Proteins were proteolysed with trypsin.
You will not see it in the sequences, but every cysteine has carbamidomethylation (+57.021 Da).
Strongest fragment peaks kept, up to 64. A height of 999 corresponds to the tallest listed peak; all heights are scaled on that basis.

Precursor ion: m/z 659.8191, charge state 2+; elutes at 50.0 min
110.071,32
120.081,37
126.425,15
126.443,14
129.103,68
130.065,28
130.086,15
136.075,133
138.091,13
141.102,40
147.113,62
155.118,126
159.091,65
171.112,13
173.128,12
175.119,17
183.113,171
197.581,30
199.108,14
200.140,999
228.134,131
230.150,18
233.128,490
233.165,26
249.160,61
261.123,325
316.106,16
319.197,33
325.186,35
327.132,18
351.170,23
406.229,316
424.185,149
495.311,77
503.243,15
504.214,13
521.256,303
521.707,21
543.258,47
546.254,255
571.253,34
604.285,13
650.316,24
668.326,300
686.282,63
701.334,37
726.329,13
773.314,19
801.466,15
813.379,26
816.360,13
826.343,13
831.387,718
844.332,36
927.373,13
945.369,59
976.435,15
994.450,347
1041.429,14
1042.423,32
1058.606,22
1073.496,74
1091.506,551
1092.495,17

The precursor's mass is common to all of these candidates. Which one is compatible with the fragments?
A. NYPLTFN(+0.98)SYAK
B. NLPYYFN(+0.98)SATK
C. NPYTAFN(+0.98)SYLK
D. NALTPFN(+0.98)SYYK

B, peptide NLPYYFN(+0.98)SATK. Count of matched b and y ions: 3 for A, 11 for B, 1 for C and 1 for D.

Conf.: 99%
Annotation:
147.11  y1
319.20  y3
406.23  y4
521.26  y5
668.33  y6
831.39  y7
994.45  y8
1091.51  y9
546.25  y9^2+
228.13  b2
325.19  b3
129.10  y1-H2O
130.09  y1-NH3
230.15  y2-H2O
503.24  y5-H2O
650.32  y6-H2O
813.38  y7-H2O
976.44  y8-H2O
1073.50  y9-H2O
200.14  a2
233.13  PY-CO internal
261.12  PY internal
327.13  YY internal
424.19  PYY internal
571.25  PYYF internal
686.28  PYYFN(+0.98) internal
773.31  PYYFN(+0.98)S internal
120.08  imm(F)
136.08  imm(Y)